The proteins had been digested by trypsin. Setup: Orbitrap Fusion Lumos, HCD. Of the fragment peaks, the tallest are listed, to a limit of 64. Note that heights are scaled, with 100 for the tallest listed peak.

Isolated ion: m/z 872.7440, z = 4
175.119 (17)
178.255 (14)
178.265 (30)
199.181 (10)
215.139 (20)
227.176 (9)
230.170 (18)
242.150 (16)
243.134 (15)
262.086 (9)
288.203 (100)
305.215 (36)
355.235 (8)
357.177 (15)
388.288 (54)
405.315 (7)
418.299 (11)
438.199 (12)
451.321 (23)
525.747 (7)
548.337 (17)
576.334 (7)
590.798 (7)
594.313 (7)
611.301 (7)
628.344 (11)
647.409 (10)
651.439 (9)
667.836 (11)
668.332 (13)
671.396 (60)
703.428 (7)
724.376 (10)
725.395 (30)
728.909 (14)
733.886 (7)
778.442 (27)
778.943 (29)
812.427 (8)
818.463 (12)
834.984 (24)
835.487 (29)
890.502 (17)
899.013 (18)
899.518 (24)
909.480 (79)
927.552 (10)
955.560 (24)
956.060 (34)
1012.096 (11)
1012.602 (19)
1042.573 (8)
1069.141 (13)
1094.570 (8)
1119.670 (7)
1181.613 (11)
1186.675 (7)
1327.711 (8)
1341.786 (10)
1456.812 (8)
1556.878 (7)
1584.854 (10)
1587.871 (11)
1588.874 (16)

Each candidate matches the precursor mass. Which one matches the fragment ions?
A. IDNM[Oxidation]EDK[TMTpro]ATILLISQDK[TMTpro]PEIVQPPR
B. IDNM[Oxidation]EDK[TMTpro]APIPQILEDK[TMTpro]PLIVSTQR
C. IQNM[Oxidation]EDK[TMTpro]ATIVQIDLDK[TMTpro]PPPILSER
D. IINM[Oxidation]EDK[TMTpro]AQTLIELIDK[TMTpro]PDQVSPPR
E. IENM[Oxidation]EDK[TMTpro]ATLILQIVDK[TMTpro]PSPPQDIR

E

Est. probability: 99%
Peak labels:
288.20: y2
909.48: y8
671.40: y9++
305.22: intact tag
956.06: y14++ isotope
725.40: y6
835.49: y12++ isotope
778.94: y11++ isotope
778.44: y11++
834.98: y12++
955.56: y14++
899.52: y13++ isotope
215.14: a2
1012.60: y15++ isotope
899.01: y13++
890.50: y13-NH3++
175.12: y1
548.34: internal DK[TMTpro]
242.15: internal LQ
357.18: b3
243.13: b2
728.91: y10++
668.33: b9-NH3++
438.20: internal PPQD
667.84: b9-H2O++
1012.10: y15++
628.34: y5
199.18: internal LI-CO
1341.79: y9
647.41: internal VDK[TMTpro]
724.38: b10-H2O++
262.09: internal NM[Oxidation]
227.18: internal LI
355.24: internal ILQ
1456.81: y10
812.43: y7
590.80: b7++